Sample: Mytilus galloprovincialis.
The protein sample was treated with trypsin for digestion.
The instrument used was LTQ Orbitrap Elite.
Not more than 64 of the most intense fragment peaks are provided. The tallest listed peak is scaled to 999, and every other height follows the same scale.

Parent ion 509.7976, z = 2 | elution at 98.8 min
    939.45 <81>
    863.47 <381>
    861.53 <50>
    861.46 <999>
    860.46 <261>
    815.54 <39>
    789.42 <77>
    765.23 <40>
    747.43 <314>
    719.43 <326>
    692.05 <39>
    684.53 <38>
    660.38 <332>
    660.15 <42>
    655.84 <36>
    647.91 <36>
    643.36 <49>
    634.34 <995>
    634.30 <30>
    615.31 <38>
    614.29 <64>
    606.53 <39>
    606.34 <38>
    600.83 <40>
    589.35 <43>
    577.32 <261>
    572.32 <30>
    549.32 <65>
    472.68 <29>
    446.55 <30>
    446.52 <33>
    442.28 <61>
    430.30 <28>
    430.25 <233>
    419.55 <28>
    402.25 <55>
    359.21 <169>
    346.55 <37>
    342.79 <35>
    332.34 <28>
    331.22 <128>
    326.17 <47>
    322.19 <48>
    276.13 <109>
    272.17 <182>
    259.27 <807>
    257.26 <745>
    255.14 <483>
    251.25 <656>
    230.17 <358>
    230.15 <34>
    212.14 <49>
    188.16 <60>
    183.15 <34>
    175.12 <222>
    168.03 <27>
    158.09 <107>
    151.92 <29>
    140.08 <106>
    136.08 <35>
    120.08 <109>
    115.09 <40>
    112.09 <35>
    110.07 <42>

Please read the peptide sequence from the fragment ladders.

Charge 2+ and m/z 509.7976 put the neutral mass of the precursor at 1017.581 Da.

y series | from C-terminus | start H2O + H+ (19.018):
y1 175.12: +156.10 = R
y2 272.17: +97.05 = P
y4 442.28: +170.11 = a mass that would fit A + V, or G + L/I
y5 589.35: +147.07 = F
y6 660.38: +71.03 = A
From: last y ion; to: whole peptide (MH+); difference: 358.21 = E with the terminal +229.16

b series read N-terminus first; origin at a proton (1.007):
b1 359.21: +358.20 = E with the terminal +229.16
b2 430.25: +71.04 = A
b3 577.32: +147.07 = F
b4 634.34: +57.02 = G
b5 747.43: +113.09 = L/I
Difference between MH+ less water and the last b ion: 253.15 = a mass that would fit P + R

[+229.1629]-EAFGLPR matches; calculated mass 1017.581 Da. The masses do not tell L from I, so that choice is not read from the ladders.

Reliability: 0.99
Ion assignments: 112.09: immonium R-NH3; 120.08: immonium F; 158.09: y1-NH3; 175.12: y1; 230.17: tag ion; 255.14: y2-NH3; 272.17: y2; 276.13: int. AFG; 331.22: a1; 359.21: b1; 402.25: a2; 430.25: b2; 442.28: y4; 549.32: a3; 572.32: y5-NH3; 577.32: b3; 589.35: y5; 606.34: a4; 634.34: b4; 660.38: y6; 719.43: a5; 747.43: b5